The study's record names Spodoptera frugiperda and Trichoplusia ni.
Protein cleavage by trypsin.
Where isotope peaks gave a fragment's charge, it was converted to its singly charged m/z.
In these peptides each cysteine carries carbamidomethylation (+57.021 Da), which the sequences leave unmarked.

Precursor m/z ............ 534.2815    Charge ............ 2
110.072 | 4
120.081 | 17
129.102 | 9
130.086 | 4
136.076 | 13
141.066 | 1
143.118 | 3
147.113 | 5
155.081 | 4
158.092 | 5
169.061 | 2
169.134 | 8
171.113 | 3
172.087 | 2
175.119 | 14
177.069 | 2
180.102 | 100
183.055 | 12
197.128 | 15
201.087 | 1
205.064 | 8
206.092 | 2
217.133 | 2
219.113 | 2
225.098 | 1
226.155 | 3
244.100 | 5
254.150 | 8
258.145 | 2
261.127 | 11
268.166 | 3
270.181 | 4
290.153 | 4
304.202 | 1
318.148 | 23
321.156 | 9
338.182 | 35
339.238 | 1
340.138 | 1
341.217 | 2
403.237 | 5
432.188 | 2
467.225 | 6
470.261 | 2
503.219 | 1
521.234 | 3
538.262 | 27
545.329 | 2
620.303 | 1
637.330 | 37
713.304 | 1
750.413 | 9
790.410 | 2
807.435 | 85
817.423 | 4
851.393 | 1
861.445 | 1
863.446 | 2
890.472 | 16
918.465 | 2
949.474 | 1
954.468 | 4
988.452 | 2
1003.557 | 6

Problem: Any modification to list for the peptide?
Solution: Affirmative: oxidation on M2.

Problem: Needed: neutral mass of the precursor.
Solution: 1066.548 Da [(m/z − 1.00728) × 2].

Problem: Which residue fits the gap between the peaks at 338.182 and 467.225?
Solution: The spacing of 129.043 matches glutamate (E), whose residue mass is 129.043.

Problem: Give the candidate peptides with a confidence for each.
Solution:
1. LM[Oxidation]GLVAEYR, probability 0.99

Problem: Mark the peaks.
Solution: y1 (175.119); y2 (338.182); y3 (467.225); y4 (538.262); y5 (637.330); y6 (750.413); y7 (807.435); y8 (954.468); b2 (261.127); b3 (318.148); y1-NH3 (158.092); y2-NH3 (321.156); y4-NH3 (521.234); y5-NH3 (620.303); y7-NH3 (790.410); y8-CH4SO (890.472); b2-CH4SO (197.128); b3-CH4SO (254.150); a3 (290.153); int(GL-CO) (143.118); int(GL) (171.113); int(M[Oxidation]G-CO) (177.069); int(AE) (201.087); int(M[Oxidation]G) (205.064); int(GLV) (270.181); int(GLVA) (341.217); Imm-Y (136.076)

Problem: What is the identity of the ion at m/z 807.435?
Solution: m/z 807.435, ion y7, the last 7 residues (GLVAEYR), charge 1+.

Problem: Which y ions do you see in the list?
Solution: y1, y2, y3, y4, y5, y6, y7 and y8.

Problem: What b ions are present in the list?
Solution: b2 and b3.